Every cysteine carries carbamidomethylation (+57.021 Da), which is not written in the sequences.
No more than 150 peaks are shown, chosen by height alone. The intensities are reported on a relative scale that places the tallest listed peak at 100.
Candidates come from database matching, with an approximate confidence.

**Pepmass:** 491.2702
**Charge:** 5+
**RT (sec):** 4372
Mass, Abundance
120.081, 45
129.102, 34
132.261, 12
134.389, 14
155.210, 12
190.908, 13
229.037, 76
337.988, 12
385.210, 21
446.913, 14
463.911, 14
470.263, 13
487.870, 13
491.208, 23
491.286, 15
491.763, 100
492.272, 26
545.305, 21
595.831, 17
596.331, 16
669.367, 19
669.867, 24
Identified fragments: 120.081 [imm. F]; 487.870 [p-NH3⁵⁺]; 545.305 [y9²⁺]; 595.831 [y10²⁺]; 596.331 [y10²⁺+i]; 669.367 [y11²⁺]; 669.867 [y11²⁺+i]
Proposed sequence: KGTHFNFAIVFTDVKRPGYRV
Confidence: tentative
Other possibilities: none found
Neutral mass: 2451.315 Da

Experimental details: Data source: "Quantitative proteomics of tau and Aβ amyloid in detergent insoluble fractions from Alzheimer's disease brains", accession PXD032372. Taxon: Homo sapiens. Experimental condition: material: frontal cortex; clinical group: Alzheimer's disease. Proteolysis was carried out with Lys-N. MS2 spectra: HCD, acquired on Orbitrap Eclipse.